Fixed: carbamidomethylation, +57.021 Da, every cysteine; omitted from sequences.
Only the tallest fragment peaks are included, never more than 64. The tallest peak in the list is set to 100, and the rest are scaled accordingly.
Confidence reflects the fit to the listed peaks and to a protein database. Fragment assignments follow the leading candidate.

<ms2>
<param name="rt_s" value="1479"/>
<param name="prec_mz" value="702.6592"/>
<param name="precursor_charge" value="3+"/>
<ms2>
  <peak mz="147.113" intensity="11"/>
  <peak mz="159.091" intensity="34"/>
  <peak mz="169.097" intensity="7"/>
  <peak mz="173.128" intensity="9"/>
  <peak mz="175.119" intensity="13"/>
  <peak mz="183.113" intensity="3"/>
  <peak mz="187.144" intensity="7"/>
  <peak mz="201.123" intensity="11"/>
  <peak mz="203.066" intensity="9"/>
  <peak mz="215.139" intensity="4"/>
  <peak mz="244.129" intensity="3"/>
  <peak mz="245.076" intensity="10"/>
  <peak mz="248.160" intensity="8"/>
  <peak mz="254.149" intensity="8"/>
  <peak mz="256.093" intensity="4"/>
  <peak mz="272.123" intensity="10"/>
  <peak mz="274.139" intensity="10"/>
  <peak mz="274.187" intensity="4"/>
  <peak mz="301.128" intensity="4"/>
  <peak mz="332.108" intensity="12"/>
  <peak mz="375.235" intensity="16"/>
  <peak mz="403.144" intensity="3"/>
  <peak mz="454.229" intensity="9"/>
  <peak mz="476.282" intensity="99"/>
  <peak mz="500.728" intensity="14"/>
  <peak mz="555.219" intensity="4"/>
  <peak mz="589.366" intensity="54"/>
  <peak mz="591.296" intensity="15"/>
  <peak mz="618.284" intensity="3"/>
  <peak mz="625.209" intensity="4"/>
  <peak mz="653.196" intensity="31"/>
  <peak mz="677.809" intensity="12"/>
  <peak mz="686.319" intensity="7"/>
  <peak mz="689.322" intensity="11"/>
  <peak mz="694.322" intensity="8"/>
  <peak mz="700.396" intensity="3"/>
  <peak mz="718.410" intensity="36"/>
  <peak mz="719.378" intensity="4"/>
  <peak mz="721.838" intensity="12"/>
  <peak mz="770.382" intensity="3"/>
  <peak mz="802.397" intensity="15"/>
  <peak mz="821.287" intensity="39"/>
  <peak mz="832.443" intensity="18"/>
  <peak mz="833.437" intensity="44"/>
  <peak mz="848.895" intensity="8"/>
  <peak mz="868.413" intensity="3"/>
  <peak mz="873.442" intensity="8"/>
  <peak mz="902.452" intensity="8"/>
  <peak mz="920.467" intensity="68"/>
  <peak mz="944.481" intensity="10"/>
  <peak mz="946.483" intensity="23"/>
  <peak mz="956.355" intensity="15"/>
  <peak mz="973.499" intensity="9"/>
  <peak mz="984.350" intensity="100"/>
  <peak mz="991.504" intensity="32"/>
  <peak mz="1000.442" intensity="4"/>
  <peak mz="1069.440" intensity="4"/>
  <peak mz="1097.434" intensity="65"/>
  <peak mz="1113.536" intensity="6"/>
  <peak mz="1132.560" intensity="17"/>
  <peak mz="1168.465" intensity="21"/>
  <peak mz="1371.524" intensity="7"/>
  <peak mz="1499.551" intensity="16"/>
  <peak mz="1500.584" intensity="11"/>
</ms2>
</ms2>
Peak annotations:
int(PA): 169.097
int(TV-28): 173.128
y1: 175.119
int(TV-18): 183.113
int(IT-28): 187.144
int(TV): 201.123
int(SD): 203.066
int(IT): 215.139
int(DE): 245.076
y2: 274.187
int(SDE): 332.108
y3: 375.235
int(ASDE): 403.144
y4: 476.282
y5: 589.366
b5-17: 653.196
y6-18: 700.396
y6: 718.410
b7-17: 821.287
y7: 833.437
y8-18: 902.452
y8: 920.467
y9-18: 973.499
b8-17: 984.350
y9: 991.504
b9-17: 1097.434
b10-17: 1168.465
ID: CNEEHPAYLASDEITTVR isolated at M+1
Probability correct: 90%
Close rivals: none
Molecular formula: C88H137N25O33S; Calculated monoisotopic mass: 2103.9531 Da; Cleavages seen: 9 of 17; Precursor neutral mass: 2104.956 Da (M+1 peak)

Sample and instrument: Sample source (organism): Homo sapiens. The data were collected using HCD fragmentation.